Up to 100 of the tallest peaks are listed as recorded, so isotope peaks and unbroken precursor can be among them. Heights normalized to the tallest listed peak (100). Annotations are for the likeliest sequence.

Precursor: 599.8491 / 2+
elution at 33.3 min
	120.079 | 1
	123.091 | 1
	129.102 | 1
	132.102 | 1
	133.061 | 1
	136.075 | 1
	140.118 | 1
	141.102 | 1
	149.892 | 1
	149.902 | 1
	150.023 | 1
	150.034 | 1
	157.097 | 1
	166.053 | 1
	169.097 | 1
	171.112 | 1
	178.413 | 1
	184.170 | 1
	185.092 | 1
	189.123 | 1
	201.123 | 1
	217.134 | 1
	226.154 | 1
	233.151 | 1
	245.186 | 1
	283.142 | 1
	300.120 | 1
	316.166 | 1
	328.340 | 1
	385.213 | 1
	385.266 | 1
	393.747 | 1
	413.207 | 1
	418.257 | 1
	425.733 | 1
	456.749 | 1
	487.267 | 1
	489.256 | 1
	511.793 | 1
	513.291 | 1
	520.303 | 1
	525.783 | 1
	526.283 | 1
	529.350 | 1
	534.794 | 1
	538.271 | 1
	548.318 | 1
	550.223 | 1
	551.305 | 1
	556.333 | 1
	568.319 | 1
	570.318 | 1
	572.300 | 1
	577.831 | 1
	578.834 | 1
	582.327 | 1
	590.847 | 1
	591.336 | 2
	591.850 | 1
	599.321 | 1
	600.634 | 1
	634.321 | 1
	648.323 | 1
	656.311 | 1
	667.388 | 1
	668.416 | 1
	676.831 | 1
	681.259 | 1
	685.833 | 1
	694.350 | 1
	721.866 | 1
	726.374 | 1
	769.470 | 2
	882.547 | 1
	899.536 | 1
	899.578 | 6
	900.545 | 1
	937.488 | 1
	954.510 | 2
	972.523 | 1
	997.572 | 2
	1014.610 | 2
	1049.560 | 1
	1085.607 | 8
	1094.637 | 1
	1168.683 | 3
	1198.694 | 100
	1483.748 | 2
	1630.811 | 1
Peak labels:
  132.102 y1 +L
  245.186 y2 +I
  529.350 y4 +QR
  393.747 y6²⁺ +TR
  899.578 y7 +I
  1014.610 y8 +D
  556.333 y9²⁺ +P
  185.092 b2 +SP
  300.120 b3 +D
  413.207 b4 +I
  954.510 b8
  668.416 y5-NH3
  769.470 y6-NH3
  882.547 y7-NH3
  997.572 y8-NH3
  1094.637 y9-NH3
  937.488 b8-NH3
  525.783 b9-NH3²⁺
  157.097 a2
  590.847 p-H2O²⁺
  591.336 p-NH3²⁺
  1198.694 p
Potential peptides:
1) SPDITRQRIL [probable]
Precursor error: +0.6 ppm | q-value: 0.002 | Protein: EPM2A-interacting protein 1 (EPM2AIP1, Q7L775) | Location: 146-155 | Species: Homo sapiens

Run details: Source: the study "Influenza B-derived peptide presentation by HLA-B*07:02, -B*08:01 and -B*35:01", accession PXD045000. The sample derives from Homo sapiens. Keep in mind that nobody digested this sample with a protease before measuring it. Instrument for these spectra: Q Exactive.